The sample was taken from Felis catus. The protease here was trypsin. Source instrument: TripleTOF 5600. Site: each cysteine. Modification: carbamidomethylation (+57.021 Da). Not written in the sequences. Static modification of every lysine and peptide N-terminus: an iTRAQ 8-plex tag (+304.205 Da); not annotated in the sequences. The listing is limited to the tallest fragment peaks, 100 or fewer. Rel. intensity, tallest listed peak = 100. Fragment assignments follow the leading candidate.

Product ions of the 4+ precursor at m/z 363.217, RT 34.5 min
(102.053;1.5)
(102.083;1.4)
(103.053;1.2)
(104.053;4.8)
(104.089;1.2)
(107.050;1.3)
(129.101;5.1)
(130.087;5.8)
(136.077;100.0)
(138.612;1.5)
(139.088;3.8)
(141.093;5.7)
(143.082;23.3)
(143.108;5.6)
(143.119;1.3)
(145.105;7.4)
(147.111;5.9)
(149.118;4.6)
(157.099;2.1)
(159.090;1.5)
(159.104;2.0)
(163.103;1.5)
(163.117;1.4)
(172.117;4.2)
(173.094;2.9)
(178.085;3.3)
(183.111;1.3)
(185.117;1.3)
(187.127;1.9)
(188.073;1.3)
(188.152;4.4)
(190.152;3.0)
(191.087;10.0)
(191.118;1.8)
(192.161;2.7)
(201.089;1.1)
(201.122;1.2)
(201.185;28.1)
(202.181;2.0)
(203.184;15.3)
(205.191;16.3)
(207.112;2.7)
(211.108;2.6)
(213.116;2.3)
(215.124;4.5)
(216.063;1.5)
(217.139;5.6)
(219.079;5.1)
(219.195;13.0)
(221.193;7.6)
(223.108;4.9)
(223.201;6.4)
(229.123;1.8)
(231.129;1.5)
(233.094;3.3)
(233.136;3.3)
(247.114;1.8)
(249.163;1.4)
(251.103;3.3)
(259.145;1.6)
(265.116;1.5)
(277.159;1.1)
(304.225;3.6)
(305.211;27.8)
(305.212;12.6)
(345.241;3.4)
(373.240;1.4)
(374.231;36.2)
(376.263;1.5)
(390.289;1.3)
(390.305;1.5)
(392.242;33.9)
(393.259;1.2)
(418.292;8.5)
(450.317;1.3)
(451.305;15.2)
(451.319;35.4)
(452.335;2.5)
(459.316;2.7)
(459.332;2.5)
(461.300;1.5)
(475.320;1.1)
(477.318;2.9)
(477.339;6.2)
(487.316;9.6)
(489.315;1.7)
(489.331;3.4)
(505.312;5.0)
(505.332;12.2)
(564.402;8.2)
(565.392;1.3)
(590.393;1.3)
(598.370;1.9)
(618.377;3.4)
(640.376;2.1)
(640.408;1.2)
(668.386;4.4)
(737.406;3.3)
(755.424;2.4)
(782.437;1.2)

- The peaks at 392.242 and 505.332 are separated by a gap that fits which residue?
  Here the gap is 113.090, a match for leucine or isoleucine (L/I) with its residue mass of 113.084.

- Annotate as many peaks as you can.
  451.319: y1 | 564.402: y2 | 392.242: b1 | 505.332: b2 | 668.386: b3 | 755.424: b4 | 487.316: b2-H2O | 737.406: b4-H2O | 477.339: a2 | 640.408: a3 | 104.053: immonium M | 136.077: immonium Y | 305.212: intact tag

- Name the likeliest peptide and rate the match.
  SLYSMIK
Confidence in the match: high
Not ruled out: none found

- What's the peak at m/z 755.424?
  The ion observed at m/z 755.424 is b4. It represents the first 4 residues (SLYS), charge 1+.

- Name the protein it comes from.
  Annexin (ANXA6, A0ABI7Y8N5), residues 367 to 373; it is shared, with other genes numbering 1.